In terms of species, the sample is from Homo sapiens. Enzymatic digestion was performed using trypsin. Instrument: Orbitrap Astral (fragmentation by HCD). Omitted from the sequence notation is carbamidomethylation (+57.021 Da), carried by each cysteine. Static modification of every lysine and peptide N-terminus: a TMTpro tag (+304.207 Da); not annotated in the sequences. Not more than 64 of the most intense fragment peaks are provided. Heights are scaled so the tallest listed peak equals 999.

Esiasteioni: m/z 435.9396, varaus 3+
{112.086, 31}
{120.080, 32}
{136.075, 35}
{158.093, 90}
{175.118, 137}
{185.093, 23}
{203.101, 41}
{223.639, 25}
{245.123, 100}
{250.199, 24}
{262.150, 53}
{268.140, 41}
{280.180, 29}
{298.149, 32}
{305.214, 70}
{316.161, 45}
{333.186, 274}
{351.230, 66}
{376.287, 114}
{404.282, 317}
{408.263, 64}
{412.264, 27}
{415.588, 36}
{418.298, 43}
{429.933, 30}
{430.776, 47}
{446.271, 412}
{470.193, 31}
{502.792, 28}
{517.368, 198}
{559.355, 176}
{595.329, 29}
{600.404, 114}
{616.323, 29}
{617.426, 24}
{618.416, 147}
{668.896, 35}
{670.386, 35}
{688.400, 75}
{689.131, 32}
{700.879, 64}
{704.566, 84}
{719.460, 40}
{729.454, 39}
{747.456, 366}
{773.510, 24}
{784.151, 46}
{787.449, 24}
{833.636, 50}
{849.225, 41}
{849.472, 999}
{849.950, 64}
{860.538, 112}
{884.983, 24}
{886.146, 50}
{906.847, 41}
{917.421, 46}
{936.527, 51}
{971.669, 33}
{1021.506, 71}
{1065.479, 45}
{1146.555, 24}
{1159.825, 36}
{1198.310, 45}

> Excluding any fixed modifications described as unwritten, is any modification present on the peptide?
No modifications to list.

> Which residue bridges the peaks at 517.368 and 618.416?
gap=101.048; residue=threonine (T); residue mass=101.048

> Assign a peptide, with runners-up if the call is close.
VLTEIIASR (high, 99%)

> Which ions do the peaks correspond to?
[(112.086, "imm(R-NH3)"), (158.093, "y1-NH3"), (175.118, "y1"), (223.639, "y4^2"), (245.123, "y2-NH3"), (262.150, "y2"), (280.180, "y5^2"), (305.214, "intact tag"), (316.161, "y3-NH3"), (333.186, "y3"), (376.287, "a1"), (404.282, "b1"), (429.933, "precursor-H2O^3"), (446.271, "y4"), (517.368, "b2"), (559.355, "y5"), (600.404, "b3-H2O"), (618.416, "b3"), (670.386, "y6-H2O"), (688.400, "y6"), (719.460, "a4"), (747.456, "b4"), (860.538, "b5")]

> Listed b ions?
b1, b2, b3, b4 and b5.

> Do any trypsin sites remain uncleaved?
Zero missed sites.

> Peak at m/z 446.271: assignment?
That's y4 at m/z 446.271, in other words the last 4 residues (IASR), charge 1+.

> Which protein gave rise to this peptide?
Annexin A5 (ANXA5, P08758), residues 109 to 117.